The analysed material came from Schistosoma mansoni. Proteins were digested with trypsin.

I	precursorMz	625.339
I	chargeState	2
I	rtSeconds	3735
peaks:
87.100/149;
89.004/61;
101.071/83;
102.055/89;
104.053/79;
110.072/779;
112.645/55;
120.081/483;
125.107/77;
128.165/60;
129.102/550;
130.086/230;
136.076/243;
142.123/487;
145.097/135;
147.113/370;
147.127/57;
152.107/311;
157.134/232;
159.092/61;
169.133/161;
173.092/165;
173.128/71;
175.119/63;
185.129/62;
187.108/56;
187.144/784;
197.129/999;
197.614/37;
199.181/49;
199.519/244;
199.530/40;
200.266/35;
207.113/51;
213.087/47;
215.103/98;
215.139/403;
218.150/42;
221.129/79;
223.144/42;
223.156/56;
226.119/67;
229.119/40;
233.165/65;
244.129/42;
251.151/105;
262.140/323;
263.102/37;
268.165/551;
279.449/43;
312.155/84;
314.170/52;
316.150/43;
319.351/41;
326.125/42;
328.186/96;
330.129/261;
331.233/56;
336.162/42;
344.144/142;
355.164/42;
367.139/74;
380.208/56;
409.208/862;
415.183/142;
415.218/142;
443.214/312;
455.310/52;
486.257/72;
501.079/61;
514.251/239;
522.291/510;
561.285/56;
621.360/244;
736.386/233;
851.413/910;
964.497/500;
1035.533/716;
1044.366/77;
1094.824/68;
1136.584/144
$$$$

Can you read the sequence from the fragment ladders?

The precursor at m/z 625.339 with charge 2+ has a neutral mass of 1248.663 Da.

The y series is read from the C-terminus and starts from water plus a proton (19.018):
y1 147.113: +128.095 = K
y2 262.140: +115.027 = D
y3 409.208: +147.068 = F
y4 522.291: +113.083 = L/I
y5 621.360: +99.069 = V
y6 736.386: +115.026 = D
y7 851.413: +115.027 = D
y8 964.497: +113.084 = L/I
y9 1035.533: +71.036 = A
y10 1136.584: +101.051 = T
Last y -> MH+ (whole peptide): 113.09 = L/I

LTALDDVIFDK is the matched peptide, and its calculated mass is 1248.660 Da. The mass differences alone cannot distinguish L from I.

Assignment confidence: confident
Identified fragments: 147.11 -> y1; 262.14 -> y2; 409.21 -> y3; 522.29 -> y4; 621.36 -> y5; 736.39 -> y6; 851.41 -> y7; 964.50 -> y8; 1035.53 -> y9; 1136.58 -> y10; 215.14 -> b2; 129.10 -> y1-H2O; 130.09 -> y1-NH3; 244.13 -> y2-H2O; 197.13 -> b2-H2O; 268.17 -> b3-H2O; 187.14 -> a2; 145.10 -> internal TA-CO; 157.13 -> internal AL-CO; 173.09 -> internal TA; 185.13 -> internal AL; 187.11 -> internal DV-CO; 215.10 -> internal DV; 229.12 -> internal LD; 263.10 -> internal FD; 328.19 -> internal DVI; 330.13 -> internal DDV; 344.14 -> internal LDD; 415.18 -> internal ALDD; 443.21 -> internal LDDV; 120.08 -> Imm-F